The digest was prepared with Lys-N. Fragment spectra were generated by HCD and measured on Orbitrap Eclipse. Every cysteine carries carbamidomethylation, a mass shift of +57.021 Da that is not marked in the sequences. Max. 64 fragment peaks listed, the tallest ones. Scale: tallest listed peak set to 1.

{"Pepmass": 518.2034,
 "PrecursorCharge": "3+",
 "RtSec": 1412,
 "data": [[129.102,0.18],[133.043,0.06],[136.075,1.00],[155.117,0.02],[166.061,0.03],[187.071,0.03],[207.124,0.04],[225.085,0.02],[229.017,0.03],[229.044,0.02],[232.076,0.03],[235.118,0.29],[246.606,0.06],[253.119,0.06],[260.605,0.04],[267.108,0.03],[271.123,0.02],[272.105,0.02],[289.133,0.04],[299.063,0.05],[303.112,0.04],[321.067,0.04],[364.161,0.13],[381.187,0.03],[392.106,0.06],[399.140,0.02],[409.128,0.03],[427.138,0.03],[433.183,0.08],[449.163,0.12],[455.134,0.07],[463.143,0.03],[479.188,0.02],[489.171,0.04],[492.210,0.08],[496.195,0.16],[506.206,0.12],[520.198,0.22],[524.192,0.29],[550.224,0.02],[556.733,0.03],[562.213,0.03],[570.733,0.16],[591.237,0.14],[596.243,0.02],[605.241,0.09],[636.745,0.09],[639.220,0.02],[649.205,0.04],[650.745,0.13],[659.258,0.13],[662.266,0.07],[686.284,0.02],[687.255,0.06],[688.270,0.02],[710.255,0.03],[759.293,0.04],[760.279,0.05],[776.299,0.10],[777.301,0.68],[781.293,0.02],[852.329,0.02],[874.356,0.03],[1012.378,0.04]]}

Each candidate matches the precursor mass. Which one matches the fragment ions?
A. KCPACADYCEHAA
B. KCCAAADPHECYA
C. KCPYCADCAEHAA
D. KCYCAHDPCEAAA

B (KCCAAADPHECYA). For the b and y ions, the match counts are 1 for A, 14 for B, 1 for C and 1 for D.

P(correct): 99%
Matched peaks: 133.043 imm C(cam), 136.075 imm Y, 187.071 int. AD, 207.124 int. PH-CO, 225.085 b3^2, 232.076 int. CA, 235.118 int. PH, 253.119 y2, 260.605 b4^2, 267.108 int. HE, 271.123 b2-H2O, 272.105 b2-NH3, 289.133 b2, 303.112 int. CAA, 321.067 int. CC, 364.161 int. PHE, 392.106 int. CCA, 409.128 int. HEC-H2O, 427.138 int. HEC, 449.163 b3, 463.143 int. CCAA, 479.188 int. DPHE, 506.206 b9^2, 520.198 b4, 524.192 int. PHEC, 562.213 b10-NH3^2, 570.733 b10^2, 591.237 b5, 650.745 b11^2, 662.266 b6, 687.255 int. PHECY, 759.293 b7-H2O, 760.279 b7-NH3, 776.299 y6, 777.301 b7, 874.356 b8